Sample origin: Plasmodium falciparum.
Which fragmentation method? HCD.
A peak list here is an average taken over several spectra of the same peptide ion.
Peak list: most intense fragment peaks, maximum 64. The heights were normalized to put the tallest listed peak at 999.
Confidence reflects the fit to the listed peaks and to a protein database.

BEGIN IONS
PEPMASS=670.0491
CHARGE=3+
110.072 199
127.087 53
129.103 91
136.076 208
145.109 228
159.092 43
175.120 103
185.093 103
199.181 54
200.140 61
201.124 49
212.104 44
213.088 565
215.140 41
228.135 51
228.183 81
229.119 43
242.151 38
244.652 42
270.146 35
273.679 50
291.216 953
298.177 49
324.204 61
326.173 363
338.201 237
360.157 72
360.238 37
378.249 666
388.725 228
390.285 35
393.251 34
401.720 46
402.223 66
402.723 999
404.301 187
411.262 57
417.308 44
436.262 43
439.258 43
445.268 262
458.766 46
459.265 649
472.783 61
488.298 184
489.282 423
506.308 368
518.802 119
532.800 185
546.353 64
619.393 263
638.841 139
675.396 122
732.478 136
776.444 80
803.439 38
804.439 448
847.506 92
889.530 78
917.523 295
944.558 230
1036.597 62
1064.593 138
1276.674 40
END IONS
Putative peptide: [+144.1021]-K[+144.1021]EEELFPDLIQSK[+144.1021] - 99%
Cleavages seen: 12 of 12
Annotation: 145.109: tag ion; 185.093: PD-CO internal; 201.124: DL-CO internal; 213.088: PD internal; 229.119: DL internal; 242.151: IQ internal; 244.652: y3-H2O++; 273.679: b2++; 291.216: y1; 326.173: PDL internal; 338.201: b3++; 360.157: FPD internal; 360.238: y2-H2O; 378.249: y2; 402.723: b4++; 417.308: b1; 439.258: PDLI internal; 459.265: b5++; 472.783: y7++; 488.298: y3-H2O; 489.282: y3-NH3; 506.308: y3; 532.800: b6++; 546.353: b2; 619.393: y4; 638.841: b8++; 675.396: b3; 732.478: y5; 776.444: a4; 804.439: b4; 847.506: y6; 889.530: a5; 917.523: b5; 944.558: y7; 1036.597: a6; 1064.593: b6; 1276.674: b8